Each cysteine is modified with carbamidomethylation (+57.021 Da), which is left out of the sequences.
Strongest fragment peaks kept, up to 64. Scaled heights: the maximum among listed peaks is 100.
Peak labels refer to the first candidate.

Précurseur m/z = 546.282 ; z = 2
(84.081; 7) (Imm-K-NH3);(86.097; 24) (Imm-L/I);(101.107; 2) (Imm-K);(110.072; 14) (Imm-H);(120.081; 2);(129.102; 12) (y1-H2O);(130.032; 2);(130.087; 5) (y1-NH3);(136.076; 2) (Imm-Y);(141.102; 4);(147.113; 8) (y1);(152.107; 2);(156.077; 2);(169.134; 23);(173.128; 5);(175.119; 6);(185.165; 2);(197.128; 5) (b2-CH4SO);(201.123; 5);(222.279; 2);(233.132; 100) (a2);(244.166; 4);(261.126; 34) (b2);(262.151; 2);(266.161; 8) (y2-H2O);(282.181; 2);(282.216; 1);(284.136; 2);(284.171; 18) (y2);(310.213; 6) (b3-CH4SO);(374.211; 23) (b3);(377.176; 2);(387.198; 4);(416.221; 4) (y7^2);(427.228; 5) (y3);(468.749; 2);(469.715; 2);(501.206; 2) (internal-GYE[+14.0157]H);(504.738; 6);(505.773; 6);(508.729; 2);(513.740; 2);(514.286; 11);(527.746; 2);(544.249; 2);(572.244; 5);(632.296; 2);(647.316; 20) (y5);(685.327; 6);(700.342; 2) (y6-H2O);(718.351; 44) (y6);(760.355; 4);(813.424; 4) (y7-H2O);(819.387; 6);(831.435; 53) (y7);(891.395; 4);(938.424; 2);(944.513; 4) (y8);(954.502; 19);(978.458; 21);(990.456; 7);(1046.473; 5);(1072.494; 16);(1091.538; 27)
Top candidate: M[+15.9949]ILAGYE[+14.0157]HK
P(correct): 90%
Close rivals: none close
Modifications: oxidation on M1 and methylation on E7
Theoretical neutral mass: 1090.5481 Da
Bonds covered: 7 of 8
Observed mass: 1090.549 Da

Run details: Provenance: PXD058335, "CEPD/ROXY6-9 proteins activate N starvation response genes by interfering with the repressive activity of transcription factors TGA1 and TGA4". The biological source of the sample is Arabidopsis thaliana. The sample: strain: Col-0; material: root; treatment: biotin 150 µM, 1 h; extract: streptavidin pull-down of biotinylated proteins. Proteolysis was carried out with trypsin. The mass spectrometer was Q Exactive HF. Fragment peaks have been charge-reduced to 1+ wherever their charge could be determined.